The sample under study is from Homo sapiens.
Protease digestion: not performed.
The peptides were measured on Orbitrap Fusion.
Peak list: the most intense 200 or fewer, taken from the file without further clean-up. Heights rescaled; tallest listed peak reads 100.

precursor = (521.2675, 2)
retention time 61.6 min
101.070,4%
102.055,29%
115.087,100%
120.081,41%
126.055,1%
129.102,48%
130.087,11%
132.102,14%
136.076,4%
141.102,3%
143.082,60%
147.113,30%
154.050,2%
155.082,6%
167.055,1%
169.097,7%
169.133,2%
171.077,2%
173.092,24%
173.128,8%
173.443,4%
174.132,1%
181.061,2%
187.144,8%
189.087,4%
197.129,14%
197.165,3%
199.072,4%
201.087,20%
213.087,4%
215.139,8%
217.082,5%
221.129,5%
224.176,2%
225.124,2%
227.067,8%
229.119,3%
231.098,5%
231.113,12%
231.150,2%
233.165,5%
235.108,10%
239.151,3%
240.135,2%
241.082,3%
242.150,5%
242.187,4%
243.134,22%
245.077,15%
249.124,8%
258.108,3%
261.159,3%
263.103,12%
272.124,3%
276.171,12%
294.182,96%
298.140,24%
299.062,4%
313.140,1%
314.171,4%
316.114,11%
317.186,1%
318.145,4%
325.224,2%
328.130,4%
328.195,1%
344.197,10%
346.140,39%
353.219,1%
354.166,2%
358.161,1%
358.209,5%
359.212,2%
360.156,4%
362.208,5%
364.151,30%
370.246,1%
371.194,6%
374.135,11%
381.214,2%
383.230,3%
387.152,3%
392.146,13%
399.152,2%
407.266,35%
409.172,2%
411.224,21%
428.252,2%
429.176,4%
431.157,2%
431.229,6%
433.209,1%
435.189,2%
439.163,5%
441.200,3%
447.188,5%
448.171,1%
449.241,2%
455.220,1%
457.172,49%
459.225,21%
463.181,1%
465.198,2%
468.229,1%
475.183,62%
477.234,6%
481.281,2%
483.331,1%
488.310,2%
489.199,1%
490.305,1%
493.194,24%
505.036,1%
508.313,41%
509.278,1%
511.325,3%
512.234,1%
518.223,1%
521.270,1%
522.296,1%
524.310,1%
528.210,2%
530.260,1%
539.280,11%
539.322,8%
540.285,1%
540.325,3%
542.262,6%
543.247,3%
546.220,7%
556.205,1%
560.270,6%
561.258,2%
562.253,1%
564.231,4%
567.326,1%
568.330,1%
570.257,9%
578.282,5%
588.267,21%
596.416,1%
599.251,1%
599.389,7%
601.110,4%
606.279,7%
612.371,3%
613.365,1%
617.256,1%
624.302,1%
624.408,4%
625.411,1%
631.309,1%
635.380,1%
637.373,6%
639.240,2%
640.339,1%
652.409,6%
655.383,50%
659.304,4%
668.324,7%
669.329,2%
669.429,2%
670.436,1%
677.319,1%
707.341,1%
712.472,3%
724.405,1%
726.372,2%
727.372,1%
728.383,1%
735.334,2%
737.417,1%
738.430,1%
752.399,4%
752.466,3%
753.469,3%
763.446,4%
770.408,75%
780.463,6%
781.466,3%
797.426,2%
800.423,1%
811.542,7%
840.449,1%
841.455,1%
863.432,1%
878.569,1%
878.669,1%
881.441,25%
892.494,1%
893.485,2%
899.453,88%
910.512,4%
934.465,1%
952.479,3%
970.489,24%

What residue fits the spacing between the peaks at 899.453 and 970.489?
Subtraction gives 71.036, which matches the residue mass of alanine (A) (71.037).

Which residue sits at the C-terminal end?
Lysine (K).

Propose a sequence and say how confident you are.
1. AAEDFTIFK [confident, 99%]

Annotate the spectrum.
[(115.087, "a2"), (294.182, "y2"), (899.453, "y7"), (770.408, "y6"), (143.082, "b2"), (655.383, "y5"), (129.102, "y1-18"), (120.081, "F immonium"), (508.313, "y4"), (346.140, "internal-DFT-18"), (407.266, "y3"), (364.151, "internal-DFT"), (147.113, "y1"), (102.055, "E immonium"), (881.441, "y7-18"), (970.489, "y8"), (493.194, "internal-EDFT"), (173.092, "internal-AE-28"), (201.087, "internal-AE"), (245.077, "internal-ED"), (197.129, "internal-TI-18"), (392.146, "internal-EDF"), (231.113, "internal-FT-18"), (276.171, "y2-18"), (263.103, "internal-DF"), (130.087, "y1-17"), (374.135, "internal-EDF-18"), (316.114, "internal-AED"), (235.108, "internal-DF-28"), (344.197, "internal-FTI-18"), (249.124, "internal-FT"), (187.144, "internal-TI-28"), (215.139, "internal-TI"), (227.067, "internal-ED-18"), (477.234, "y8-17^2"), (637.373, "y5-18"), (362.208, "internal-FTI"), (217.082, "internal-ED-28"), (233.165, "internal-IF-28"), (221.129, "internal-FT-28"), (752.399, "y6-18"), (387.152, "b4"), (272.124, "b3"), (952.479, "y8-18"), (261.159, "internal-IF"), (617.256, "b6-18"), (328.195, "y5^2"), (463.181, "internal-AEDF"), (490.305, "y4-18"), (509.278, "internal-FTIF"), (521.270, "precursor^2")]

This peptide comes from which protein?
Cilia- and flagella-associated protein 36 (CFAP36, Q96G28), residues 102 to 110.

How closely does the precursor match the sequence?
Calculation gives m/z 521.2662, hence an error of +2.5 ppm.

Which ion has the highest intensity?
Ion: a2. m/z: 115.087. Corresponds to the first 2 residues (AA), charge 1+, minus CO.

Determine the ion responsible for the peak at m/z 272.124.
m/z 272.124 is assigned as b3, that is, the first 3 residues (AAE), charge 1+.